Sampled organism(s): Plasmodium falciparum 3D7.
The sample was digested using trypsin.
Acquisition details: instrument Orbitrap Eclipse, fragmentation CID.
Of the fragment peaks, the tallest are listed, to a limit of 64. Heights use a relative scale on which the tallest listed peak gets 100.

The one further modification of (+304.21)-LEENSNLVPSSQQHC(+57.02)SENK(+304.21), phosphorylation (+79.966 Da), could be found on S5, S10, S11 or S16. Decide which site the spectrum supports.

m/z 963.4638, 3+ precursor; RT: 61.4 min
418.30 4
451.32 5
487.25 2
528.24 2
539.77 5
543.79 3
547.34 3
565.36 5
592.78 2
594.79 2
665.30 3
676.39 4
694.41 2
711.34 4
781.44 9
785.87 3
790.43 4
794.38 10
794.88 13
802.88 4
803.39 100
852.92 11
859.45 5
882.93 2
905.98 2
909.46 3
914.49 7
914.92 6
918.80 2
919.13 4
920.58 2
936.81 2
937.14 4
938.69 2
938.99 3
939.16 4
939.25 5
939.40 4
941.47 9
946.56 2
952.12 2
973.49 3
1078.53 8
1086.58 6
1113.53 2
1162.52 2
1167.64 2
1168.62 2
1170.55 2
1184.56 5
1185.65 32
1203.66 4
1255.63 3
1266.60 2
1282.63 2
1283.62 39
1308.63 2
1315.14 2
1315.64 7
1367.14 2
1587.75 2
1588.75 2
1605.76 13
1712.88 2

The peptide is (+304.21)-LEENS(+79.97)NLVPSSQQHC(+57.02)SENK(+304.21), with the modification on S5. On the basis of y11(2+) at 803.39, b8 at 1283.62 and y11 at 1605.76, the site that fits is S5, not S10. There is a fit between y11(2+) at 803.39, b8 at 1283.62 and y11 at 1605.76 and S5, and none between y11(2+) at 803.39, b8 at 1283.62 and y11 at 1605.76 and S11. Supporting ion data: y11(2+) at 803.39, b8 at 1283.62 and y11 at 1605.76. Fit: S5, not S16.

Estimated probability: 99%
What each peak is:
| m/z | ion |
|---|---|
| 451.32 | y1 |
| 565.36 | y2 |
| 694.41 | y3 |
| 781.44 | y4 |
| 941.47 | y5 |
| 1078.53 | y6 |
| 539.77 | y6(2+) |
| 711.34 | y9(2+) |
| 1605.76 | y11 |
| 803.39 | y11(2+) |
| 852.92 | y12(2+) |
| 909.46 | y13(2+) |
| 418.30 | b1 |
| 547.34 | b2 |
| 676.39 | b3 |
| 790.43 | b4 |
| 1184.56 | b7 |
| 1283.62 | b8 |
| 1162.52 | b17(2+) |
| 594.79 | y7-H2O(2+) |
| 1587.75 | y11-H2O |
| 794.38 | y11-H2O(2+) |
| 794.88 | y11-NH3(2+) |
| 859.45 | b5-H3PO4 |
| 973.49 | b6-H3PO4 |
| 1086.58 | b7-H3PO4 |
| 1185.65 | b8-H3PO4 |
| 1266.60 | b8-NH3 |
| 1712.88 | b13-H3PO4 |
| 1113.53 | b17-H3PO4(2+) |
| 1170.55 | b18-H3PO4(2+) |
| 1255.63 | a8 |
| 528.24 | internal PSSQQ |
| 665.30 | internal PSSQQH |
| 1588.75 | y11-H2O iso1 |